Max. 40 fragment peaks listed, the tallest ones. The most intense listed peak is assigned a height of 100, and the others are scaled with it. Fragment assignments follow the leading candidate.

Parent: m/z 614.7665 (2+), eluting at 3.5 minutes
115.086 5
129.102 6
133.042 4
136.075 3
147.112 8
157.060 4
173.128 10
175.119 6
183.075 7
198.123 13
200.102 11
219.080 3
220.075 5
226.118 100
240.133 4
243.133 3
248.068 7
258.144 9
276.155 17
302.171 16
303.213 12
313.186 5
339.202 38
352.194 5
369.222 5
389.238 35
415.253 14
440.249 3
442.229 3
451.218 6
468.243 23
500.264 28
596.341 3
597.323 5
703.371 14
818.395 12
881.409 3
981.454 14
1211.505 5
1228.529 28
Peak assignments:
y1	175.12
y2	303.21
y6	703.37
y6²⁺	352.19
y7	818.40
y8	981.45
b2	248.07
a1	133.04
a2	220.08
precursor	1228.53
imm. Y	136.08
Candidate: C(+57.02)SYDGVEDKR (near certain)
Elemental formula: C49H77N15O20S
Share of listed intensity explained: 22%
Backbone bonds with an ion: 5 of 9
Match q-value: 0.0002
Observed mass: 1227.518 Da
Order taken from the database: C1-S2, G5-D8

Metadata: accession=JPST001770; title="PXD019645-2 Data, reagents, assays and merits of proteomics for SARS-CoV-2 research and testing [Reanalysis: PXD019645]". Enzyme used for proteolysis: trypsin. Which instrument? Orbitrap Fusion Lumos.